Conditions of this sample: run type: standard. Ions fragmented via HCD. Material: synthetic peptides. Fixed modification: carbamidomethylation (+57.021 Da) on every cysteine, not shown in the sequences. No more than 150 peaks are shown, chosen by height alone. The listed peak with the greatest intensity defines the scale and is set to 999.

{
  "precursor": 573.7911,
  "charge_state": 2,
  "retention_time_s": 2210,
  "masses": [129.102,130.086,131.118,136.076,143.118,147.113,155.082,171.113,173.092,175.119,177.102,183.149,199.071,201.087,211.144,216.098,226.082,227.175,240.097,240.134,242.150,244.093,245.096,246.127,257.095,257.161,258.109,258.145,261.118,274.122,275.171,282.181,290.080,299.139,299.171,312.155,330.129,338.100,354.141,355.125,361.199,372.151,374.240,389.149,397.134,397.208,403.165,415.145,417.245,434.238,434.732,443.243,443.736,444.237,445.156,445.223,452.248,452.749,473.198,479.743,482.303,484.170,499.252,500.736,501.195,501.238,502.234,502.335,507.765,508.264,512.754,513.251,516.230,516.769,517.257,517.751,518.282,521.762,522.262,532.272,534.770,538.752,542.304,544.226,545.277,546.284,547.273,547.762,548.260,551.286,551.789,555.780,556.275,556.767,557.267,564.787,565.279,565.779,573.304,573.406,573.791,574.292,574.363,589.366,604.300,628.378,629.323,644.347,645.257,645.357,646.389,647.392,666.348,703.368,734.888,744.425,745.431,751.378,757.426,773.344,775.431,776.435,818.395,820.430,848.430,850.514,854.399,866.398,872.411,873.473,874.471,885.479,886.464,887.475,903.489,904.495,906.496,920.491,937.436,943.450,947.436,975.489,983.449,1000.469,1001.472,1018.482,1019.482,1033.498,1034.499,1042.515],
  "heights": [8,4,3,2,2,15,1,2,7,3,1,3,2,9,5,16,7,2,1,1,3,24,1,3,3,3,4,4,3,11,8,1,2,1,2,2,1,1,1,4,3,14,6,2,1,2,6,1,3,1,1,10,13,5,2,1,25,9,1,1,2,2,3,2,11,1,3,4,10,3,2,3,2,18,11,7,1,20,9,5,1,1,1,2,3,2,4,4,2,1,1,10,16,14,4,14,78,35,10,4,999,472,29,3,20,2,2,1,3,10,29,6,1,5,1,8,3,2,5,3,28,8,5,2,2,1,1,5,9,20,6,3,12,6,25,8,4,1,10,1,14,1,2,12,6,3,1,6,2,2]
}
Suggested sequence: NEQEGSKVQK
Confidence: 99%
Close rivals: none found
Modifications: none; Elemental formula: C46H79N15O19; Monoisotopic mass: 1145.5677 Da; Backbone bonds with an ion: 9 of 9; Precursor neutral mass: 1145.568 Da
Annotation: y1-H2O (129.102) | y1-NH3 (130.086) | y1 (147.113) | a2 (216.098) | b2-H2O (226.082) | EQ-H2O internal (240.097) | b2 (244.093) | b2 M+1 (245.096) | y2-H2O (257.161) | EQ internal (258.109) | y2-NH3 (258.145) | y2 (275.171) | b3-H2O (354.141) | b3-NH3 (355.125) | b3 (372.151) | y3 (374.240) | y8-H2O^2 (443.243) | y8-NH3^2 (443.736) | y8-NH3^2 M+1 (444.237) | y8^2 (452.248) | y8^2 M+1 (452.749) | a4 (473.198) | b4-NH3 (484.170) | b9^2 (500.736) | b4 (501.195) | b9^2 M+1 (501.238) | y4 (502.335) | y9-H2O^2 (507.765) | y9-H2O^2 M+1 (508.264) | y9^2 (516.769) | p-H2O^2 (564.787) | p-NH3^2 (565.279) | p-NH3^2 M+1 (565.779) | p^2 (573.791) | p^2 M+1 (574.292) | y5 (589.366) | y6-H2O (628.378) | y6 (646.389) | y6 M+1 (647.392) | y7-H2O (757.426) | b7 (773.344) | y7 (775.431) | y7 M+1 (776.435) | b8-H2O (854.399) | b8 (872.411) | y8-H2O (885.479) | y8-NH3 (886.464) | y8-NH3 M+1 (887.475) | y8 (903.489) | y8 M+1 (904.495) | b9-NH3 (983.449) | b9 (1000.469) | b9 M+1 (1001.472)